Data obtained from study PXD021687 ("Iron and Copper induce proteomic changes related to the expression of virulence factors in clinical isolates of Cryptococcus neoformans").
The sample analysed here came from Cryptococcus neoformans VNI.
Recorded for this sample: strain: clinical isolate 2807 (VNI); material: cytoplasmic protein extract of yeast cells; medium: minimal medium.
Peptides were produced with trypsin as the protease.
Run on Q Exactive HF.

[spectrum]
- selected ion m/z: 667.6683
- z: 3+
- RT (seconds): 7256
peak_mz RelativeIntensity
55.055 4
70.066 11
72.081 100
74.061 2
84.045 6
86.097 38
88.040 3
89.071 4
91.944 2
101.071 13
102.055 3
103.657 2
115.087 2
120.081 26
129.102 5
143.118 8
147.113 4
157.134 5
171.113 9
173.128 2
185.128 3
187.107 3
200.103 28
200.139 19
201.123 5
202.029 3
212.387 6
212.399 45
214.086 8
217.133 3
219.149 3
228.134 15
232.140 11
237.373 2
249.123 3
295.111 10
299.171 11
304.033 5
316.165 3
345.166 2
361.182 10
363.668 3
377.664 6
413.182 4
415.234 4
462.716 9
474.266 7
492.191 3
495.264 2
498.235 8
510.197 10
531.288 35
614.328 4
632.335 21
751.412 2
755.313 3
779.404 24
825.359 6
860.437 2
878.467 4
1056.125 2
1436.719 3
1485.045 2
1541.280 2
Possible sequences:
#1 FM(ox)SQPFAVAQVFTGIEGR	99%
Modifications: oxidation on M2
Elemental formula: C91H137N23O26S
Calculated monoisotopic mass: 1999.9826 Da
Intensity explained: 72%
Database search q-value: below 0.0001
Protein's organism: Cryptococcus neoformans
Neutral mass: 1999.983 Da
Order taken from the database: F1-M2, S3-Q4, P5-A7, V8-Q10, G17-R18
Ions assigned: imm V 72.081; imm L/I 86.097; y5+ 531.288; internal AQ 200.103; imm F 120.081; y7+ 779.404; y6+ 632.335; internal QV-CO 200.139; internal QV 228.134; imm Q 101.071; internal VAQ 299.171; imm P 70.066; y2+ 232.140; y3+ 361.182; b4+ 510.197; b2+ 295.111; internal AV 171.113; internal AV-CO 143.118; y4+ 474.266; imm E-H2O 84.045; b7+ 825.359; internal PFAV 415.234; y8+ 878.467; y6-H2O+ 614.328; internal FT 249.123; imm E 102.055; internal PFA 316.165; b4-H2O+ 492.191; imm T 74.061